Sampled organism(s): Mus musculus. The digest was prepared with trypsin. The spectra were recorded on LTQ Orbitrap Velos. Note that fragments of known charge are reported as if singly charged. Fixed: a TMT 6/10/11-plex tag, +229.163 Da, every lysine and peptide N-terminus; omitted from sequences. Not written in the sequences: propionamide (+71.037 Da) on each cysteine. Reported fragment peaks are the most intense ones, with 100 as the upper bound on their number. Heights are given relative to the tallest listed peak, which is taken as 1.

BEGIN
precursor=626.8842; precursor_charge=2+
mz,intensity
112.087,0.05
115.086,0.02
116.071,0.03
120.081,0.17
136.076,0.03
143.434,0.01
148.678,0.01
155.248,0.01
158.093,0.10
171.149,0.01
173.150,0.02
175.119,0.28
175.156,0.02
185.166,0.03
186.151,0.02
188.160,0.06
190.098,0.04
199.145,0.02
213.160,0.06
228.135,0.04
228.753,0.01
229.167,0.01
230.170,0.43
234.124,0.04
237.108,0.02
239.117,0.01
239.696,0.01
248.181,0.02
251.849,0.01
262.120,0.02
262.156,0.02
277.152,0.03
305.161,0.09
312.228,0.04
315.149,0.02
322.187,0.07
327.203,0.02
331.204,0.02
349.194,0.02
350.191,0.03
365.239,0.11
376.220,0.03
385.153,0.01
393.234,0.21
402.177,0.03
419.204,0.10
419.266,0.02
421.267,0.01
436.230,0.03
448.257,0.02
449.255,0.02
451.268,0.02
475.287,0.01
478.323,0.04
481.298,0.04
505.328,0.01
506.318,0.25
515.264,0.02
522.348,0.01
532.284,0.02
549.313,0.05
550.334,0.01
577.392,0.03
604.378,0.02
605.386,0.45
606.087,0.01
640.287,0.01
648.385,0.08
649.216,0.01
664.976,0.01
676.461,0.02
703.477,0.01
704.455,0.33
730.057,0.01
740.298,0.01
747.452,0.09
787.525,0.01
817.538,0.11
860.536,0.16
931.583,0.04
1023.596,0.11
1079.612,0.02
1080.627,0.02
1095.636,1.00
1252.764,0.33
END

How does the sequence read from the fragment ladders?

The precursor appears at m/z 626.8842 with charge 2+; its neutral mass is 1251.754 Da.

The y series is read from the C-terminus and starts from water plus a proton (19.018):
y1 175.119: +156.101 = R
y2 322.187: +147.068 = F
y3 436.230: +114.043 = N
y4 549.313: +113.083 = L/I
y5 648.385: +99.072 = V
y6 747.452: +99.067 = V
y7 860.536: +113.084 = L/I
Final y -> MH+: 392.23 = Y with the terminal +229.16

b ladder, read from the N-terminal end, beginning with a proton (1.007):
b1 393.234: +392.227 = Y with the terminal +229.16
b2 506.318: +113.084 = L/I
b3 605.386: +99.068 = V
b4 704.455: +99.069 = V
b5 817.538: +113.083 = L/I
b6 931.583: +114.045 = N
Between the last b ion and the whole peptide (MH+ - H2O): 303.17 = a gap consistent with F + R

The sequence assigned to this spectrum is YLVVLNFR, and its computed mass is 1251.754 Da. The masses do not tell L from I, so that choice is not read from the ladders.

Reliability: 0.99
Assignments: 605.386 -> b_3, 230.170 -> whole tag, 1252.764 -> prec, 704.455 -> b_4, 175.119 -> y_1, 506.318 -> b_2, 393.234 -> b_1, 120.081 -> Imm-F, 860.536 -> y_7, 817.538 -> b_5, 365.239 -> a_1, 419.204 -> y_3-NH3, 158.093 -> y_1-NH3, 747.452 -> y_6, 305.161 -> y_2-NH3, 648.385 -> y_5, 322.187 -> y_2, 213.160 -> int. LV, 112.087 -> Imm-R-NH3, 549.313 -> y_4, 312.228 -> int. LVV, 234.124 -> int. NF-CO, 478.323 -> a_2, 931.583 -> b_6, 228.135 -> int. LN, 185.166 -> int. LV-CO, 577.392 -> a_3, 436.230 -> y_3, 136.076 -> Imm-Y, 327.203 -> int. VLN, 532.284 -> y_4-NH3, 262.120 -> int. NF, 676.461 -> a_4, 199.145 -> int. VV, 171.149 -> int. VV-CO